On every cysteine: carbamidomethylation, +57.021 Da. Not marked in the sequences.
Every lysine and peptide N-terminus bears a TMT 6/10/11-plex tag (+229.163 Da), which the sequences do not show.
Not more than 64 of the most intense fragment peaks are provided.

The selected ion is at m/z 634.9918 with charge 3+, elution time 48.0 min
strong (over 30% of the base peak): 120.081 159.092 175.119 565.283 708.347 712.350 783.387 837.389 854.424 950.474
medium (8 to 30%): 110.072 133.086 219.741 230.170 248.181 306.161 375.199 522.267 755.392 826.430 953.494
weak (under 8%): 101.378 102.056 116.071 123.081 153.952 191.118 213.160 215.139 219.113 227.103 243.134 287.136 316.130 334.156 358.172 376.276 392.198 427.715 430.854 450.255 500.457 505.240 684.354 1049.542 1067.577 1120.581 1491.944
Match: GYDFAAVLEWFAER
Reliability: 0.99
Calculated monoisotopic mass: 1901.9515 Da
Share of listed intensity explained: 88%
Cleavages seen: 11 of 13
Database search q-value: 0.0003
Order taken from the database: G1-Y2, A12-E13
Matched peaks: 102.056 is immonium E; 120.081 is immonium F; 159.092 is immonium W; 175.119 is y1; 191.118 is internal-FA-28; 213.160 is internal-VL; 215.139 is internal-LE-28; 219.113 is internal-FA; 230.170 is intact tag; 243.134 is internal-LE; 287.136 is y2-17; 306.161 is internal-WF-28; 316.130 is internal-EW; 334.156 is internal-WF; 358.172 is y3-17; 375.199 is y3; 450.255 is b2; 505.240 is y4-17; 522.267 is y4; 565.283 is b3; 684.354 is a4; 708.347 is y5; 712.350 is b4; 755.392 is a5; 783.387 is b5; 826.430 is a6; 837.389 is y6; 854.424 is b6; 950.474 is y7; 953.494 is b7; 1049.542 is y8; 1120.581 is y9

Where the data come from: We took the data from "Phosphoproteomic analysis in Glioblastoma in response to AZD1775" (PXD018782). The sample was obtained from Homo sapiens. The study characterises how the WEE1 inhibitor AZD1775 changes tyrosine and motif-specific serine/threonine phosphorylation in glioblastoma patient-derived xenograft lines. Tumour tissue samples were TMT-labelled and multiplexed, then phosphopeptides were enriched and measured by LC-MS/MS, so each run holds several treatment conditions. The protease here was trypsin. Fragmentation technique: HCD.